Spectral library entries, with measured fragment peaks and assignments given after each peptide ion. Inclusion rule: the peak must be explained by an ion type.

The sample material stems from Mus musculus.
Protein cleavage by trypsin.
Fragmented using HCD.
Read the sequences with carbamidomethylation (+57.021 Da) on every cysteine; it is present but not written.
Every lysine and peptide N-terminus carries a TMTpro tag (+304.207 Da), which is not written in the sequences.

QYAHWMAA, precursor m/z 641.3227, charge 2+
136.0757 ; intensité 0.04 (immonium Y)
159.0917 ; intensité 0.54 (immonium W)
203.0848 ; intensité 0.02 (internal MA)
290.1325 ; intensité 0.10 (internal WM-CO)
292.1329 ; intensité 0.02 (y3)
296.1510 ; intensité 0.03 (internal HW-CO)
318.1272 ; intensité 0.10 (internal WM)
324.1458 ; intensité 0.05 (internal HW)
389.1644 ; intensité 0.04 (internal WMA)
402.7202 ; intensité 1.00 (b4²⁺)
433.2735 ; intensité 0.14 (b1)
495.7603 ; intensité 0.49 (b5²⁺)
526.2249 ; intensité 0.02 (internal AHWM)
561.2805 ; intensité 0.27 (b6²⁺)
568.3425 ; intensité 0.03 (a2)
596.3371 ; intensité 0.23 (b2)
596.7988 ; intensité 0.16 (b7²⁺)
615.2715 ; intensité 0.04 (y5)
639.3795 ; intensité 0.07 (a3)
667.3739 ; intensité 0.92 (b3)
776.4380 ; intensité 0.15 (a4)
804.4331 ; intensité 0.54 (b4)
Chance of being right: 99%

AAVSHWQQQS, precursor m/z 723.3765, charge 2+
159.0917 ; intensité 0.55 (immonium W)
217.0821 ; intensité 0.10 (y2-NH3)
234.1085 ; intensité 0.10 (y2)
257.1248 ; intensité 0.17 (internal QQ)
315.1454 ; intensité 0.25 (internal WQ)
344.1571 ; intensité 0.23 (y3-H2O)
345.1406 ; intensité 0.15 (y3-NH3)
376.2525 ; intensité 0.16 (b1)
376.7236 ; intensité 0.15 (b5-H2O²⁺)
385.7276 ; intensité 0.57 (b5²⁺)
447.2891 ; intensité 0.37 (b2)
472.2150 ; intensité 0.19 (y4-H2O)
478.7676 ; intensité 0.34 (b6²⁺)
542.7973 ; intensité 0.61 (b7²⁺)
546.3575 ; intensité 0.63 (b3)
606.8262 ; intensité 0.65 (b8²⁺)
615.3791 ; intensité 0.26 (b4-H2O)
633.3889 ; intensité 1.00 (b4)
670.8575 ; intensité 0.25 (b9²⁺)
714.8647 ; intensité 0.26 (precursor-NH3²⁺)
742.4529 ; intensité 0.34 (a5)
752.4396 ; intensité 0.35 (b5-H2O)
770.4483 ; intensité 0.95 (b5)
813.3665 ; intensité 0.09 (y6)
928.5313 ; intensité 0.29 (a6)
956.5267 ; intensité 0.27 (b6)
1084.5859 ; intensité 0.30 (b7)
Chance of being right: 99%

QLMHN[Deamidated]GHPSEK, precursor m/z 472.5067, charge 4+
157.0972 ; intensité 0.22 (internal PS-CO)
185.0920 ; intensité 0.29 (internal PS)
195.0875 ; intensité 0.16 (internal GH)
305.2144 ; intensité 0.15 (tag ion)
310.1148 ; intensité 0.23 (internal HN[Deamidated]G)
373.7222 ; intensité 0.10 (y4-H2O²⁺)
382.7274 ; intensité 0.85 (y4²⁺)
404.2096 ; intensité 0.10 (y8³⁺)
407.7314 ; intensité 0.14 (b4²⁺)
433.2730 ; intensité 0.72 (b1)
447.1740 ; intensité 0.17 (internal HN[Deamidated]GH)
451.3199 ; intensité 0.64 (y1)
465.2454 ; intensité 0.23 (b5²⁺)
479.7684 ; intensité 0.14 (y6²⁺)
493.7560 ; intensité 0.19 (b6²⁺)
537.2814 ; intensité 0.29 (y7²⁺)
546.3573 ; intensité 0.88 (b2)
562.2854 ; intensité 0.77 (b7²⁺)
580.3628 ; intensité 0.66 (y2)
596.8062 ; intensité 0.12 (y8-H2O²⁺)
605.8102 ; intensité 0.39 (y8²⁺)
649.3826 ; intensité 0.12 (y3-H2O)
667.3947 ; intensité 1.00 (y3)
677.3983 ; intensité 0.74 (b3)
764.4473 ; intensité 0.61 (y4)
814.4555 ; intensité 0.21 (b4)
986.5035 ; intensité 0.15 (b6)
Chance of being right: 99%

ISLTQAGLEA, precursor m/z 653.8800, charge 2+
143.1178 ; intensité 0.18 (internal GL-CO)
171.1128 ; intensité 0.09 (internal GL)
200.1029 ; intensité 0.05 (internal QA)
201.0869 ; intensité 0.58 (y2-H2O)
212.1029 ; intensité 0.09 (internal TQ-H2O)
215.1391 ; intensité 0.05 (internal LT)
219.0974 ; intensité 0.08 (y2)
230.1135 ; intensité 0.12 (internal TQ)
243.1340 ; intensité 0.13 (internal LE)
257.1245 ; intensité 0.06 (internal QAG)
300.1556 ; intensité 0.05 (internal GLE)
371.1923 ; intensité 0.07 (y4-H2O)
390.3037 ; intensité 0.04 (a1)
418.2986 ; intensité 0.27 (b1)
487.3195 ; intensité 0.07 (b2-H2O)
505.3309 ; intensité 0.24 (b2)
600.4040 ; intensité 0.11 (b3-H2O)
618.4147 ; intensité 0.51 (b3)
701.4515 ; intensité 0.19 (b4-H2O)
719.4621 ; intensité 0.39 (b4)
819.5270 ; intensité 0.05 (a5)
829.5100 ; intensité 0.11 (b5-H2O)
847.5209 ; intensité 0.36 (b5)
918.5578 ; intensité 0.32 (b6)
958.5533 ; intensité 0.08 (b7-NH3)
975.5789 ; intensité 1.00 (b7)
1060.6694 ; intensité 0.07 (a8)
1088.6633 ; intensité 0.17 (b8)
Chance of being right: 99%